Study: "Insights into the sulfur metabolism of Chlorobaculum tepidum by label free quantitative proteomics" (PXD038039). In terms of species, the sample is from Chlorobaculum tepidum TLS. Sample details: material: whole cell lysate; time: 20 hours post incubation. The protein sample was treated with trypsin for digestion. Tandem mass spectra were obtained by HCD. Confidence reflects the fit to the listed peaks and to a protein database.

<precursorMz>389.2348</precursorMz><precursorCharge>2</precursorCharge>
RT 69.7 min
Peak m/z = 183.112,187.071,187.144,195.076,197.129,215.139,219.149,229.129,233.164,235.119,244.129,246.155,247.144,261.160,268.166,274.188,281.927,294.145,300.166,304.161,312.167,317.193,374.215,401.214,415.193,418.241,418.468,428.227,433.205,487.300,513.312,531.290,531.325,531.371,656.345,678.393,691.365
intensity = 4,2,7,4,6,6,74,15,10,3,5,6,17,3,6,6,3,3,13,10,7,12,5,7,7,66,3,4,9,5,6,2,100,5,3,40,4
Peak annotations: 187.144 int(IT-CO), 197.129 int(IT-H2O), 215.139 int(IT), 219.149 a2, 233.164 int(FI-CO), 244.129 int(TAA), 246.155 y2, 247.144 b2, 261.160 int(FI), 300.166 y3-NH3, 317.193 y3, 401.214 y4-NH3, 418.241 y4, 513.312 y5-H2O, 531.325 y5, 678.393 y6
Plausible peptides: {"VFITAAR": "99%"}
Modified residues: none | Calculated monoisotopic mass: 776.4545 Da | Intensity explained: 77% | Bonds covered: 5 of 6 | Protein: Holliday junction branch migration complex subunit RuvB (ruvB, Q8KC00) | Organism: Chlorobaculum tepidum | Order not shown by the fragments: A6-R7